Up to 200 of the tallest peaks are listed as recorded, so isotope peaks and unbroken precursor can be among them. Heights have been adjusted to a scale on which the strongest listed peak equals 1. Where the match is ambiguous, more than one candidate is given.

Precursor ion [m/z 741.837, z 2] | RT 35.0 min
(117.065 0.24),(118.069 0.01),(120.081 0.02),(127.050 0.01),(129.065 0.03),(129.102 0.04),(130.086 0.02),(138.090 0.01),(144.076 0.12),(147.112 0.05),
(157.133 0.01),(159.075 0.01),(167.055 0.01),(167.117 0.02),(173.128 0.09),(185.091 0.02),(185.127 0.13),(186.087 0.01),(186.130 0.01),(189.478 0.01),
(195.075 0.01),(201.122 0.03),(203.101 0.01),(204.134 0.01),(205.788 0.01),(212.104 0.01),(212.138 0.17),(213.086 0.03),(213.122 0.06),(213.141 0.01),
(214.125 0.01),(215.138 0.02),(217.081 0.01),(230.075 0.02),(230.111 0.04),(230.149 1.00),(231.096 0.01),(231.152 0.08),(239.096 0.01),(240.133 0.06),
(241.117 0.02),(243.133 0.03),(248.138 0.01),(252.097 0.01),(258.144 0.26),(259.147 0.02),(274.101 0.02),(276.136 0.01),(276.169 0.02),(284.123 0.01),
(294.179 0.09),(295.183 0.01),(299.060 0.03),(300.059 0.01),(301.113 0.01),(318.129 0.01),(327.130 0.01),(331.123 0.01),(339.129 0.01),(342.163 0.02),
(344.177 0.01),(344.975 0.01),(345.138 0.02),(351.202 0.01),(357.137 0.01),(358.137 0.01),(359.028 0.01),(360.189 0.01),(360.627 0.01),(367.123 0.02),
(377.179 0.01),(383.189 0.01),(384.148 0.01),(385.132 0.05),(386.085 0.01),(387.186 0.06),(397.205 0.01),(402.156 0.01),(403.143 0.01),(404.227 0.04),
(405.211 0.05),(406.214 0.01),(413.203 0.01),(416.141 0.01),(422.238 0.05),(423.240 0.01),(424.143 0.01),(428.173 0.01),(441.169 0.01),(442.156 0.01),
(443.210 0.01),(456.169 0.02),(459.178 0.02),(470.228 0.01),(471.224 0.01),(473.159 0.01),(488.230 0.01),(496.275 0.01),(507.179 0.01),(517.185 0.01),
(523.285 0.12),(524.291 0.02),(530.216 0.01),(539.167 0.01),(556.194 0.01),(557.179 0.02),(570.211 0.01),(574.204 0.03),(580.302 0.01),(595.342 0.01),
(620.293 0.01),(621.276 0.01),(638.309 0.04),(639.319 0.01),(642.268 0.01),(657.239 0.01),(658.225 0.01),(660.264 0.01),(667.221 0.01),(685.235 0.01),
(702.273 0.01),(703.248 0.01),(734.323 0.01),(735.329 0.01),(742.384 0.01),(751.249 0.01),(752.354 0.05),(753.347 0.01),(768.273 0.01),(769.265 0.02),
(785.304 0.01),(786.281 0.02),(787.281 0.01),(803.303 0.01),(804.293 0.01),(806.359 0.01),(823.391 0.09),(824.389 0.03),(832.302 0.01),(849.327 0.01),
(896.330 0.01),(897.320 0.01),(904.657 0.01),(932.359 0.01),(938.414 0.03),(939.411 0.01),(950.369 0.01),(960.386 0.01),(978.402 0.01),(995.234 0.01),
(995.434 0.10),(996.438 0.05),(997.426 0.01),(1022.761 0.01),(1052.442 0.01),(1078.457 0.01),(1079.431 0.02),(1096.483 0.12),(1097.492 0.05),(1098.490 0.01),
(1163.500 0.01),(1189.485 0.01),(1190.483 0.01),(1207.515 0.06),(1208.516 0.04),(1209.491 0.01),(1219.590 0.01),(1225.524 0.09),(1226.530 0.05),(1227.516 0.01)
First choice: (cam)-SLETGDANDTQFK
Confidence in the match: 0.70
Peak annotations: a(1) (117.065) | a(1) isotope (118.069) | immonium F (120.081) | y(1)-H2O (129.102) | y(1)-NH3 (130.086) | y(1) (147.112) | internal TG (159.075) | internal AN (186.087) | internal ET-CO (203.101) | internal TQ-H2O (212.104) | internal ET-H2O (213.086) | internal LE-CO (215.138) | internal DT (217.081) | internal ND (230.075) | internal TQ (230.111) | a(2) (230.149) | internal ET (231.096) | a(2) isotope (231.152) | b(2)-H2O (240.133) | internal LE (243.133) | b(2) (258.144) | b(2) isotope (259.147) | internal TGD (274.101) | y(2)-H2O (276.169) | y(2) (294.179) | y(2) isotope (295.183) | internal DAN (301.113) | internal DTQ-H2O (327.130) | internal NDT (331.123) | internal LET (344.177) | internal DTQ (345.138) | internal TQF (377.179) | b(3) (387.186) | internal ETGD (403.143) | y(3)-H2O (404.227) | y(3)-NH3 (405.211) | y(3)-NH3 isotope (406.214) | internal DAND (416.141) | y(3) (422.238) | y(3) isotope (423.240) | internal NDTQ (459.178) | b(4) (488.230) | y(4) (523.285) | y(4) isotope (524.291) | y(5)-H2O (620.293) | y(5)-NH3 (621.276) | y(5) (638.309) | b(6)-H2O (642.268) | y(6)-NH3 (735.329) | y(6) (752.354) | y(7)-NH3 (806.359) | y(7) (823.391) | y(7) isotope (824.389) | y(8) (938.414) | y(8) isotope (939.411) | b(9) (960.386) | y(9)-NH3 (978.402) | y(9) (995.434) | y(9) isotope (996.438) | y(10) (1096.483) | y(10) isotope (1097.492) | y(10) 2nd isotope (1098.490) | b(11) (1189.485) | b(11) isotope (1190.483) | y(11)-H2O (1207.515) | y(11)-H2O isotope (1208.516) | y(11) (1225.524) | y(11) isotope (1226.530)

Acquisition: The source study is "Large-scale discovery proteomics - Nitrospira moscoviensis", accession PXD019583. Organism: Nitrospira moscoviensis. Conditions of this sample: run type: fraction series; strain: M-1; genome: NZ_CP011801.1; material: cells; medium: NOB mineral salts medium with nitrite; setting: membrane bioreactor, steady state; extract: soluble protein fraction, high pH reversed-phase fractionated; fraction: high pH fraction 1. The protease used was trypsin. Measurements were performed with Q Exactive as the instrument.